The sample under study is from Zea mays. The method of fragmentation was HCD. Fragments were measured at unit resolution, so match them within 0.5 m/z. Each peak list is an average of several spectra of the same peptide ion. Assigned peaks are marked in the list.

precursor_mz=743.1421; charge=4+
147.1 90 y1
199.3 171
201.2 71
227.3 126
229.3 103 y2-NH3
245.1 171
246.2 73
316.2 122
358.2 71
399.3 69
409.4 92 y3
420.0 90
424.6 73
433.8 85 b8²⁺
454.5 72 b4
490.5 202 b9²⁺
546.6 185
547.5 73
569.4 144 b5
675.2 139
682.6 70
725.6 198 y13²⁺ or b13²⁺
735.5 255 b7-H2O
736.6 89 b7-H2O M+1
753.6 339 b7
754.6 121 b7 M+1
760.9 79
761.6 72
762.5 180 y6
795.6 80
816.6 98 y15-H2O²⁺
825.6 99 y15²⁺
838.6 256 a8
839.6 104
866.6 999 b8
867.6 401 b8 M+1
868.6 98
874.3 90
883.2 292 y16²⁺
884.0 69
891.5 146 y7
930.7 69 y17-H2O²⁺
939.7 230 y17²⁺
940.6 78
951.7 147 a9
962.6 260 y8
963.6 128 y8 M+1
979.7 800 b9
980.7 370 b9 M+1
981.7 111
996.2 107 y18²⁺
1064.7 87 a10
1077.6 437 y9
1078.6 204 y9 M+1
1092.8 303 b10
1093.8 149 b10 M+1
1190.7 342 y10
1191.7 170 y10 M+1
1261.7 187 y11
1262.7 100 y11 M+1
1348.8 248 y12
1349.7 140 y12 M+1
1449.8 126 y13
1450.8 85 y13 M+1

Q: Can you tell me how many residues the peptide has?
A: Length: 27 residues.

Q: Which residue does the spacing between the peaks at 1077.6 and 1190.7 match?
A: A difference of 113.1 is observed; it matches leucine or isoleucine (L/I), residue mass 113.1.

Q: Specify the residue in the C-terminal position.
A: Lysine [K].

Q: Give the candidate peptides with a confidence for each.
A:
1. ALLRDPSILLLDEATSALDAESEHYVK, near certain

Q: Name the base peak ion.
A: m/z 866.6, ion b8, the first 8 residues (ALLRDPSI), charge 1+.

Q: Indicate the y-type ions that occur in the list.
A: y1, y3, y6, y7, y8, y9, y10, y11, y12, y13, y15, y16, y17 and y18.

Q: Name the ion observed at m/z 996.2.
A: m/z 996.2 = y18²⁺; the last 18 residues (LLDEATSALDAESEHYVK), charge 2+.